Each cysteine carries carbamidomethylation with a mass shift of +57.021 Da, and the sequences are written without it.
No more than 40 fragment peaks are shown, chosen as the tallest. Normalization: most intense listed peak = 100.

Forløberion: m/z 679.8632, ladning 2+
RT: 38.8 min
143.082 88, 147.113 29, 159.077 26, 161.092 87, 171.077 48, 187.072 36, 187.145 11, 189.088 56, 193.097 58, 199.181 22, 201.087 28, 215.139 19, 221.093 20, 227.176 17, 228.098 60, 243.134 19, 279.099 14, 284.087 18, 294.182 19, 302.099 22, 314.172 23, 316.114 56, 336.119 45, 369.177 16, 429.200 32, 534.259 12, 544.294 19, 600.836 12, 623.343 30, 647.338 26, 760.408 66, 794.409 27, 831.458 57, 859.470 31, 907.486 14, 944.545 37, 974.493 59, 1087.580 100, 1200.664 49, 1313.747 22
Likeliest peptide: EGDILALLETER
Assignment confidence: confident, 99%
Competing matches: none in contention
Modifications: none
Measured neutral mass: 1357.712 Da
Stretches of unproven order: E1-G2, A6-L7, E9-R12
Fragment matches:
ion	m/z
y4	534.259
y5	647.338
y7	831.458
y8	944.545
b2	187.072
b3	302.099
b3-H2O	284.087
a2	159.077
Looks chimeric with: STGYDAELILDVHSELFK (3+), giving y1 147.113, b2 189.088, y2 294.182, y5 623.343, y7 859.470, y8 974.493, y9 1087.580, y10 1200.664, y11 1313.747

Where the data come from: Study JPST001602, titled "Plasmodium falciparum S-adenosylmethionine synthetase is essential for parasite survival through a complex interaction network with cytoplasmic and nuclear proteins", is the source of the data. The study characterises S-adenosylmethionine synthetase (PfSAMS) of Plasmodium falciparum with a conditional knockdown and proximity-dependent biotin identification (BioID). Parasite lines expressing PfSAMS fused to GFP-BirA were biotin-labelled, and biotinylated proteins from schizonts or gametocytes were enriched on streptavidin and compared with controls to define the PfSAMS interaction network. Proteolytic enzyme: trypsin. Fragmentation = HCD.